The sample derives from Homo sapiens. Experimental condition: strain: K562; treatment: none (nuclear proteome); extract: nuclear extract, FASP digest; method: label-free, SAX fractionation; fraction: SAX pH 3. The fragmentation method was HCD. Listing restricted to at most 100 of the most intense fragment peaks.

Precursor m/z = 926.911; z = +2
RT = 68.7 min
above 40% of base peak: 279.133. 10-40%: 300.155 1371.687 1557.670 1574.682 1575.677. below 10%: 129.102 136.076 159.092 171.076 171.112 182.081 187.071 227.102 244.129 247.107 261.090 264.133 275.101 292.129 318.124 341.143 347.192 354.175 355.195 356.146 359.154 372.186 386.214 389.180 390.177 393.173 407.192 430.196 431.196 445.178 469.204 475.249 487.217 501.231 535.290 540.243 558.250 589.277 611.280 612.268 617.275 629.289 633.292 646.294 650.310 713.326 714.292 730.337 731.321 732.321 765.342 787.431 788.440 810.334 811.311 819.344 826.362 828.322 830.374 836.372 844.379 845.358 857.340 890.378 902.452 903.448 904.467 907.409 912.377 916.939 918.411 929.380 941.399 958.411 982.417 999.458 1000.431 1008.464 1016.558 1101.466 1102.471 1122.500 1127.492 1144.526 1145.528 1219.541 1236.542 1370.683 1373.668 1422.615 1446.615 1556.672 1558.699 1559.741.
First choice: LGEMWNNTAADDKQPY, 0.99
Backbone bonds with an ion: 14 of 15
Protein: High mobility group protein B1 (HMGB1, P09429)
Position in protein: 129-144
Protein's organism: Homo sapiens
Residues the ladder does not order: L1-G2
Explained peaks:
ion	m/z
y2	279.133
b3	300.155
b14 M+1	1575.677
b14	1574.682
b14-NH3	1557.670
b2	171.112
y3-H2O	389.180
y1	182.081
b4	431.196
y11	1236.542
imm(W)	159.092
b5	617.275
internal-DDKQ	487.217
y7	836.372
imm(Y)	136.076
y12	1422.615
b14-H2O	1556.672
b7-NH3	828.322
internal-EM	261.090
internal-DK	244.129
internal-DKQ	372.186
y9	1008.464
y10	1122.500
b8-NH3	929.380
precursor-NH3^2	918.411
y7-NH3	819.344
y8	907.409
y4	535.290
y11-NH3	1219.541
b9-NH3	1000.431
a5	589.277
y8-NH3	890.378
y5	650.310
y6	765.342
internal-GE	187.071
b7	845.358
b13	1446.615
internal-MW	318.124
y5-NH3	633.292
b6	731.321
b6-NH3	714.292
internal-DDK	359.154
y3	407.192